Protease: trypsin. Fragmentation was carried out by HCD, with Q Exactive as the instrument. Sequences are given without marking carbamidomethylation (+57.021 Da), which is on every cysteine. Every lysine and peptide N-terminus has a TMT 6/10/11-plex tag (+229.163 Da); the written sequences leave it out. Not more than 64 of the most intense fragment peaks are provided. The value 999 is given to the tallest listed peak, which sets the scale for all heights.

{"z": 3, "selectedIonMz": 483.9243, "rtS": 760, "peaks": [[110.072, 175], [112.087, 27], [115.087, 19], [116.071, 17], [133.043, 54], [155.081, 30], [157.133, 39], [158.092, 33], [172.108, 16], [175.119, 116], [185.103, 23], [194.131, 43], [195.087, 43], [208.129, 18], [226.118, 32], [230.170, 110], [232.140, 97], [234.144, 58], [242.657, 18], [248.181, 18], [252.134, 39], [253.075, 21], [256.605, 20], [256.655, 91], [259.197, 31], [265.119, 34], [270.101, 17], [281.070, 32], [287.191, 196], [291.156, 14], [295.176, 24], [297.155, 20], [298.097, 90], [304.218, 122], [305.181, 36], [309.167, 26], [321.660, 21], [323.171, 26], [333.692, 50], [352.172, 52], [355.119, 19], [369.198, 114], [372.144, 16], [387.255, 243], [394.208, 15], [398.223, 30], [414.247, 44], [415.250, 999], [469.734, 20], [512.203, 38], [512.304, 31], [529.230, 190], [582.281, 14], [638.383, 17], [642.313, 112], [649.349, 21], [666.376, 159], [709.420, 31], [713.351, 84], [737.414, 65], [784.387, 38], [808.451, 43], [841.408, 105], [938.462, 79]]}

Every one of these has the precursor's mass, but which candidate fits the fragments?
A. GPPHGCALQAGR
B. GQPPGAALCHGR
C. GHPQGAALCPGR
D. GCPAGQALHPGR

B; GQPPGAALCHGR. b and y ion matches: 4 for A, 19 for B, 5 for C and 4 for D.

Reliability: 0.99
Fragment annotation: b2 415.25; a2 387.26; b1 287.19; y4 529.23; H immonium 110.07; b5 666.38; y1 175.12; y3 369.20; y5 642.31; cleaved tag 230.17; y8 841.41; y2 232.14; internal-CH 298.10; y6 713.35; y9 938.46; b6 737.41; C(cam) immonium 133.04; y3-NH3 352.17; internal-HG 195.09; b7 808.45; internal-PPG 252.13; y7 784.39; y4-NH3 512.20; y4++ 265.12; y1-NH3 158.09; internal-QP 226.12; a6 709.42; b3 512.30; a1 259.20; b2-NH3 398.22; internal-PG 155.08; R-NH3 immonium 112.09; internal-QPP 323.17; y3++ 185.10; b5-NH3 649.35; y5++ 321.66; y4-NH3++ 256.61; y9++ 469.73; internal-PGAA 297.16; internal-CHG 355.12; internal-CH-CO 270.10; a5 638.38; internal-PPGAA 394.21